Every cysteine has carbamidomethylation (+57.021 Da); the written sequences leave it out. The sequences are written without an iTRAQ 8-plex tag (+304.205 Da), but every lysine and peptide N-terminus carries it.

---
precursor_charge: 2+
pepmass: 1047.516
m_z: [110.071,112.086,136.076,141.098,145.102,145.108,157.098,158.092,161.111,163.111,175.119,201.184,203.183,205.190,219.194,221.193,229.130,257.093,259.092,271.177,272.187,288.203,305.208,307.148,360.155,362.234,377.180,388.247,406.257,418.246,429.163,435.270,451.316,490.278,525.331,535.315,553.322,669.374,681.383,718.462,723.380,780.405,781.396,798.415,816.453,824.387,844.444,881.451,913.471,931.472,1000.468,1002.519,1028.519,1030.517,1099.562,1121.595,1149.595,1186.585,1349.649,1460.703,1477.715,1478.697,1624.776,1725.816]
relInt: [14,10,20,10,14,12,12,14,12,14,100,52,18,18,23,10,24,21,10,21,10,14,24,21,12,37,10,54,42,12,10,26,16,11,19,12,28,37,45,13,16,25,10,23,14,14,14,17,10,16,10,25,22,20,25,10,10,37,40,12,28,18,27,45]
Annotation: 175.119 (y1 +R) | 288.203 (y2 +L) | 435.270 (y3 +F) | 669.374 (y5 +FS) | 798.415 (y6 +E) | 406.257 (b1 +T) | 553.322 (b2 +F) | 681.383 (b3 +Q) | 844.444 (b4 +Y) | 931.472 (b5 +S) | 1002.519 (b6 +A) | 1149.595 (b7 +F) | 158.092 (y1-17) | 271.177 (y2-17) | 418.246 (y3-17) | 780.405 (y6-18) | 781.396 (y6-17) | 881.451 (y7-64) | 1028.519 (y8-64) | 1099.562 (y9-64) | 1186.585 (y10-64) | 1349.649 (y11-64) | 1477.715 (y12-64) | 1624.776 (y13-64) | 535.315 (b2-18) | 913.471 (b5-18) | 525.331 (a2) | 816.453 (a4) | 1121.595 (a7) | 112.086 (R-17 immonium) | 136.076 (Y immonium)
Suggested sequence: TFQYSAFM(ox)EFSFLR
Conf.: 0.99
Modified residues: oxidation on M8
Calculated mass: 2093.0235 Da
Intensity explained: 55%
Cleavages seen: 12 of 13
Source protein: Uncharacterized protein (PTTT1_LOCUS30727, A0A8J9X3U8)
Position in protein: 12-25
Protein's organism: Phaeodactylum tricornutum
Observed mass: 2093.017 Da
Stretches of unproven order: F10-S11

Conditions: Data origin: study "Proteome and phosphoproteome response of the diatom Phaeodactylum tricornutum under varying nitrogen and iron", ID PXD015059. Organism(s): Phaeodactylum tricornutum. Sample details: material: cells. Protease used: trypsin. MS/MS acquired on LTQ Orbitrap Velos.